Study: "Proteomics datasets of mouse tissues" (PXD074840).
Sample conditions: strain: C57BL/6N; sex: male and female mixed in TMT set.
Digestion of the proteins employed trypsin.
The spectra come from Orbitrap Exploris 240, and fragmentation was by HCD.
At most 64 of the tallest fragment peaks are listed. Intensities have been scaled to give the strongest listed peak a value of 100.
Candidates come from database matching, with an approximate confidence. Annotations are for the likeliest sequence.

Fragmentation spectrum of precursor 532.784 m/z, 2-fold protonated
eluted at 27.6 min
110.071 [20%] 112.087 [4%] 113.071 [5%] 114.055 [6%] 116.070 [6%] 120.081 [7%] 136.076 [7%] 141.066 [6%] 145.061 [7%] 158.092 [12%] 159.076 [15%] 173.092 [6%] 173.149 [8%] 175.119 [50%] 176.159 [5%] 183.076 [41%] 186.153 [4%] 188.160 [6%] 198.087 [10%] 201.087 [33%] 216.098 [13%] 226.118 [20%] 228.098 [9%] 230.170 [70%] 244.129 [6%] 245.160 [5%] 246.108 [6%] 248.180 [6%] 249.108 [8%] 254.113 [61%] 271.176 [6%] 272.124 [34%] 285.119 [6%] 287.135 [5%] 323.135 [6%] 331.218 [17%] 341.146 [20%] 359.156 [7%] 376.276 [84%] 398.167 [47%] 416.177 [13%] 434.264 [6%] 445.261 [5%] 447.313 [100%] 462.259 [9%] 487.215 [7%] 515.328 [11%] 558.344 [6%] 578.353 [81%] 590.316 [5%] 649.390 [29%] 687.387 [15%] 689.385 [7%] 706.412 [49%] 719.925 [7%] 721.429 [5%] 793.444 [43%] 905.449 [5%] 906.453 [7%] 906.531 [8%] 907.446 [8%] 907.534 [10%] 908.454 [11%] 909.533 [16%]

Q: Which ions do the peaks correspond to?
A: 114.055 -> b1, 141.066 -> int. SA-H2O, 145.061 -> int. SG, 159.076 -> int. SA, 173.092 -> a2, 183.076 -> b2-H2O, 198.087 -> int. ASG-H2O, 201.087 -> b2, 216.098 -> int. ASG, 228.098 -> int. SAS-H2O, 230.170 -> whole tag, 244.129 -> a3, 246.108 -> int. SAS, 254.113 -> b3-H2O, 272.124 -> b3, 287.135 -> int. ASGA, 341.146 -> b4-H2O, 359.156 -> b4, 376.276 -> y1, 398.167 -> b5-H2O, 416.177 -> b5, 447.313 -> y2, 487.215 -> b6, 578.353 -> y3, 649.390 -> y4, 689.385 -> y5-NH3, 706.412 -> y5, 793.444 -> y6

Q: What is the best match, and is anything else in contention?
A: {"[+42.0106]-ASASGAMAK[+229.1629]": "99%"}

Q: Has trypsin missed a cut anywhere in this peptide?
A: None were missed.

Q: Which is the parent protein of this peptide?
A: Vesicle-associated membrane protein-associated protein A (Vapa, Q9WV55), residues 2 to 10.